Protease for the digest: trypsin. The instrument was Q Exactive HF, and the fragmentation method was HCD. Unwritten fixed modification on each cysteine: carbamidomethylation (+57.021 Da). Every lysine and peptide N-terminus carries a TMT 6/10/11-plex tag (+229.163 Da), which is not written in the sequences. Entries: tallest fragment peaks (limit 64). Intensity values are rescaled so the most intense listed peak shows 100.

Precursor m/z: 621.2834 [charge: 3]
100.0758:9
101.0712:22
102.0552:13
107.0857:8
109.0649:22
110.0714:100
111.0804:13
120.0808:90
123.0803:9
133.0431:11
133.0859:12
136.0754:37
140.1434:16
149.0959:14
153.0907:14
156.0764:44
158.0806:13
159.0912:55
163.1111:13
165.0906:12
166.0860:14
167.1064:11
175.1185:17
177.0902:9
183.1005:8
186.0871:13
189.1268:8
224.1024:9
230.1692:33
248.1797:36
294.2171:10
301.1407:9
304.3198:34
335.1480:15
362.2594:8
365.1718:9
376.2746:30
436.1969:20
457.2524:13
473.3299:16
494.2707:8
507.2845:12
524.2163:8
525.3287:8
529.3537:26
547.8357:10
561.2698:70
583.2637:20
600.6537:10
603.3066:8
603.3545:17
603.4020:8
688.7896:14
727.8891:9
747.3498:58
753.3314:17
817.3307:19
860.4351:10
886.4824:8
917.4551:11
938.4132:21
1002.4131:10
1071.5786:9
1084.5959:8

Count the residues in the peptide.
It has 13 residues.

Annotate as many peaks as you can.
m/z 175.1185: y1+
m/z 335.1480: y2+
m/z 436.1969: y3+
m/z 583.2637: y4+
m/z 817.3307: y6+
m/z 1002.4131: y8+
m/z 561.2698: b3+
m/z 747.3498: b4+
m/z 860.4351: b5+
m/z 917.4551: b6+
m/z 753.3314: y6-CH4SO+
m/z 938.4132: y8-CH4SO+
m/z 101.0712: imm. Q
m/z 102.0552: imm. E
m/z 120.0808: imm. F
m/z 133.0431: imm. C(cam)
m/z 159.0912: imm. W
m/z 230.1692: intact tag

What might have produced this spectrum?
{"ESDWLGQSM(+15.99)FTCR": "99%"}

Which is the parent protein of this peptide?
Immunoglobulin heavy constant mu (IGHM, P01871), residues 186 to 198.